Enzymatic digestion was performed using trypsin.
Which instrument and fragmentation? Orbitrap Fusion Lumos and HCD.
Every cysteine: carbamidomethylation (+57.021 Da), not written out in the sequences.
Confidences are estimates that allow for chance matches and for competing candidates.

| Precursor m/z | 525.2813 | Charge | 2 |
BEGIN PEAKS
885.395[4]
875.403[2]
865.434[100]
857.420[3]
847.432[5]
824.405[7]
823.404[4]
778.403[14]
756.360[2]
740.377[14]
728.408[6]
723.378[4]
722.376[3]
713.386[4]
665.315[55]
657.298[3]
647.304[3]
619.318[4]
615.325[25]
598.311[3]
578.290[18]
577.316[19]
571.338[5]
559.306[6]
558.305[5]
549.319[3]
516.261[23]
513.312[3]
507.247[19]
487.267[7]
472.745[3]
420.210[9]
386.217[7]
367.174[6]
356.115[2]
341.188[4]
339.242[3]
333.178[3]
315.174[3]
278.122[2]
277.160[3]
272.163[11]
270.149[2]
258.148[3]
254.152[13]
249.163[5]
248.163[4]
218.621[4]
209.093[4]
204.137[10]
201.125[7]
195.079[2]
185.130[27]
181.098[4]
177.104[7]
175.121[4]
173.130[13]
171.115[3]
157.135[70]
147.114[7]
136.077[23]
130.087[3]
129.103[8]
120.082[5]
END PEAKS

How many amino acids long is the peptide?
Number of residues: 11.

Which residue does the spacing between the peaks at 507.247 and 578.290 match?
The difference is 71.043, which corresponds to alanine (A), residue mass 71.037.

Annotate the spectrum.
y1 +K (147.114); y2 +G (204.137); y3 +E (333.178); y4 +S (420.210); y5 +S (507.247); y6 +A (578.290); y7 +S (665.315); y8 +L (778.403); y9 +S (865.434); b2 +AI (185.130); b3 +S (272.163); y1-H2O (129.103); y1-NH3 (130.087); y7-H2O (647.304); y9-H2O (847.432); b3-H2O (254.152); a2 (157.135); int IS-CO (173.130); int IS (201.125)

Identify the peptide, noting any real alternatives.
AISLSASSEGK
Chance of being right: 0.99
Alternatives: none

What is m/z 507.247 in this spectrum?
m/z 507.247 corresponds to y5, i.e. the last 5 residues (SSEGK), charge 1+.